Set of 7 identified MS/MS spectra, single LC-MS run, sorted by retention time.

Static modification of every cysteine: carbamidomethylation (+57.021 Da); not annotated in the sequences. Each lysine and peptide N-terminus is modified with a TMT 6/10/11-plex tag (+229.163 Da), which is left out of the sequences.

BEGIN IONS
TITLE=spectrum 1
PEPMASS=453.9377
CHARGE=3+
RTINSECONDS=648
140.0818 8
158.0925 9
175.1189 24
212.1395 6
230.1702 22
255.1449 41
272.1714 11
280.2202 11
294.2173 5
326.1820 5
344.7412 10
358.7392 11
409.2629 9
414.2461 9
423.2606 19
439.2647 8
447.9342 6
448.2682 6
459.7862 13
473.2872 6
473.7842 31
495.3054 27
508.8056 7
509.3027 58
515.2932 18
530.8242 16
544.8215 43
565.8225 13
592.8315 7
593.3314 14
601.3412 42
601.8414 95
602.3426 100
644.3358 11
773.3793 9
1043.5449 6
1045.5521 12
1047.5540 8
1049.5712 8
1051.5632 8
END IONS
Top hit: KEETAAPR [high]
Annotated peaks:
509.3027,b5++
544.8215,b6++
255.1449,y2-NH3
473.7842,b4++
175.1189,y1
230.1702,tag ion
423.2606,b3++
515.2932,y5
272.1714,y2
358.7392,b2++
644.3358,y6
773.3793,y7
158.0925,y1-NH3
414.2461,y4
448.2682,precursor-H2O+++ iso1
447.9342,precursor-H2O+++
294.2173,b1++
326.1820,y3-NH3

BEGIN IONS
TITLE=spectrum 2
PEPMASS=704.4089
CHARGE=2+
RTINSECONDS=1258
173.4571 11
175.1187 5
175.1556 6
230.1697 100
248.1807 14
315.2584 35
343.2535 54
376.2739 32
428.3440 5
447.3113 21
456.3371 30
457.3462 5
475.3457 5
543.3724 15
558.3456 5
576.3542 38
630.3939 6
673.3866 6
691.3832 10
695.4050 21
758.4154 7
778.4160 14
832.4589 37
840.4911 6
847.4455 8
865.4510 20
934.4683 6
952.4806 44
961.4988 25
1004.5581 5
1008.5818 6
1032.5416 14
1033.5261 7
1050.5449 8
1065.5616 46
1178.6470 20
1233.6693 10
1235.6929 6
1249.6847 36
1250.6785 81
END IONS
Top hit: LLSSSDEAK [high]
Annotated peaks:
230.1697,tag ion
343.2535,b1
1065.5616,y8
952.4806,y7
576.3542,y3
832.4589,b6
315.2584,a1
376.2739,y1
456.3371,b2
961.4988,b7
695.4050,precursor-H2O++
447.3113,y2
865.4510,y6
543.3724,b3
1032.5416,b8
778.4160,y5
691.3832,y4
847.4455,y6-H2O
630.3939,b4
934.4683,y7-H2O
428.3440,a2
558.3456,y3-H2O

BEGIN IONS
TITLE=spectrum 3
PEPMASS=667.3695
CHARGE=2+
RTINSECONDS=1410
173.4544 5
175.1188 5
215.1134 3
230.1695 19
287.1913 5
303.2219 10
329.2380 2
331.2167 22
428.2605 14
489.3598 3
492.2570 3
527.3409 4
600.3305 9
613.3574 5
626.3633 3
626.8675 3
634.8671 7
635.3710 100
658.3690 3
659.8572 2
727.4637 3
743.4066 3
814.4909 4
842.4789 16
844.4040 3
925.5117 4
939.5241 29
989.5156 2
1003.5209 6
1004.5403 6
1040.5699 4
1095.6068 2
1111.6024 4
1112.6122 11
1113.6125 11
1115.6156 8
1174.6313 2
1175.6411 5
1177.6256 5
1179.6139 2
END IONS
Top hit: TPVSLDM(ox)LGR [high]
Annotated peaks:
635.3710,precursor-CH4SO++
939.5241,y9-CH4SO
331.2167,b1
230.1695,tag ion
842.4789,b6
428.2605,y4-CH4SO
303.2219,a1
1003.5209,y9
175.1188,y1
527.3409,b3
814.4909,a6
925.5117,b7-CH4SO
658.3690,precursor-H2O++
492.2570,y4
743.4066,y7-CH4SO
215.1134,y2-NH3
989.5156,b7

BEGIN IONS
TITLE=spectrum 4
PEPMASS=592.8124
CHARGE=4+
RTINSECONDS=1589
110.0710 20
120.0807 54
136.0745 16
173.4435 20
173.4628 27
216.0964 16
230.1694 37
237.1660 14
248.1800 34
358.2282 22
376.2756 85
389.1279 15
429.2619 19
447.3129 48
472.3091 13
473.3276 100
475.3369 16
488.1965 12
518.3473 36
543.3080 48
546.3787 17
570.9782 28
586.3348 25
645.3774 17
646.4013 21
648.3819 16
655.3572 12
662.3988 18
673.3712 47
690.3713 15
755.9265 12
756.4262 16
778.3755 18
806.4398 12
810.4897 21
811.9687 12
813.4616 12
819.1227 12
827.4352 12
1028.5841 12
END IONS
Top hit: LENSPGGSQGFNFSAGAAAK [fairly high]
Annotated peaks:
376.2756,y1
120.0807,imm(F)
447.3129,y2
673.3712,b4
230.1694,tag ion
518.3473,y3
586.3348,b3
646.4013,y5
645.3774,a4
216.0964,internal SAG
690.3713,y12-H2O++
655.3572,b4-H2O
827.4352,b6

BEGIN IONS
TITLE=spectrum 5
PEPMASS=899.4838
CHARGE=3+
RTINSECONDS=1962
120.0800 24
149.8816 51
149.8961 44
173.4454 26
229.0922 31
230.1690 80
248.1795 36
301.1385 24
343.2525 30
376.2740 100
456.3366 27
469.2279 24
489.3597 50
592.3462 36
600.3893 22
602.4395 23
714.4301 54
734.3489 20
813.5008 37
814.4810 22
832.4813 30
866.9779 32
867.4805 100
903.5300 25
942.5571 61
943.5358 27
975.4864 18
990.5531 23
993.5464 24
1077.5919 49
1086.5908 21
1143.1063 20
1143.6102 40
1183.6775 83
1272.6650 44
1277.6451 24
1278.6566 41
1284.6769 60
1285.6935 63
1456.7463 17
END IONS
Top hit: VTVANVESGGEFTVSSADDILK [high]
Annotated peaks:
376.2740,y1
230.1690,tag ion
714.4301,b5
489.3597,y2
1077.5919,y8
1272.6650,b11
1143.6102,b10
813.5008,b6
832.4813,y5
903.5300,y6
120.0800,imm(F)
602.4395,y3
990.5531,y7
814.4810,y5-H2O
600.3893,b4
1086.5908,b9

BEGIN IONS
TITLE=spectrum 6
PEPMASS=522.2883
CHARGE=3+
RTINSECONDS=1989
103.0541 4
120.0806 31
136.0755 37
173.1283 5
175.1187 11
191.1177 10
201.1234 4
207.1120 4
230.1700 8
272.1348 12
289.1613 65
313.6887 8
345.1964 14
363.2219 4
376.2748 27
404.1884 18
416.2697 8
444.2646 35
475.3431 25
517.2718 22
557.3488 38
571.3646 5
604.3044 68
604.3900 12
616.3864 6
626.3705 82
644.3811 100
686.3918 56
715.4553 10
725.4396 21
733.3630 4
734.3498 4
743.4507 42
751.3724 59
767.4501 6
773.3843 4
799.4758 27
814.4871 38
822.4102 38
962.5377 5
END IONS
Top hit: DVLSVAFSLDNR [high]
Annotated peaks:
644.3811,b4
626.3705,b4-H2O
604.3044,y5
289.1613,y2
751.3724,y6
743.4507,b5
814.4871,b6
822.4102,y7
557.3488,b3
444.2646,b2
120.0806,imm(F)
517.2718,y4
725.4396,b5-H2O
404.1884,y3
345.1964,b1
272.1348,y2-NH3
175.1187,y1
715.4553,a5
416.2697,a2
230.1700,tag ion
616.3864,a4
173.1283,internal LS-CO
733.3630,y6-H2O
734.3498,y6-NH3
201.1234,internal LS

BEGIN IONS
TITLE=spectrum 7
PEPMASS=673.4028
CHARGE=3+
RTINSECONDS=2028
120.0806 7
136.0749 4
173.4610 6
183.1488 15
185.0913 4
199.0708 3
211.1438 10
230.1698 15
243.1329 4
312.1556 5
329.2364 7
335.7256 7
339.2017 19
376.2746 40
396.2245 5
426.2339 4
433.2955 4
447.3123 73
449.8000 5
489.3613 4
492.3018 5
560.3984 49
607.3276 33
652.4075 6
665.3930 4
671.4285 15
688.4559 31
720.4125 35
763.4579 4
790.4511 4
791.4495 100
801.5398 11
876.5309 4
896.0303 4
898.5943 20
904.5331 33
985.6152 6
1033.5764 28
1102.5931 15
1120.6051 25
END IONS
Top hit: VYDIAIESPLQLAK [high]
Annotated peaks:
791.4495,b5
447.3123,y2
560.3984,y3
376.2746,y1
720.4125,b4
607.3276,b3
904.5331,b6
688.4559,y4
1033.5764,b7
1120.6051,b8
898.5943,y6
339.2017,internal PLQ
183.1488,internal PL-CO
230.1698,tag ion
671.4285,y4-NH3
1102.5931,b8-H2O
801.5398,y5
211.1438,internal PL
329.2364,b1
985.6152,y7
492.3018,b2
449.8000,y6++
185.0913,internal SP
243.1329,internal IE
426.2339,internal SPLQ
763.4579,a5
136.0749,imm(Y)

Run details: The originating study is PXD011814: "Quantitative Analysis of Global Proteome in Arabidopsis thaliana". The sample analysed here came from Arabidopsis thaliana. Quantitative proteomics of Arabidopsis thaliana seedlings comparing the gr1 mutant with wild type. Samples were TMT 6-plex labelled, pooled and fractionated by high pH reverse-phase HPLC, so each run is one fraction of the mixed sample. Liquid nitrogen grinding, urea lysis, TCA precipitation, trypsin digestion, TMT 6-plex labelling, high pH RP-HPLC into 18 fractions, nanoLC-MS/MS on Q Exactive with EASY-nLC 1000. Conditions of this sample: material: seedling. The proteins had been digested by trypsin. The measurements used Q Exactive as the mass spectrometer and HCD for fragmentation.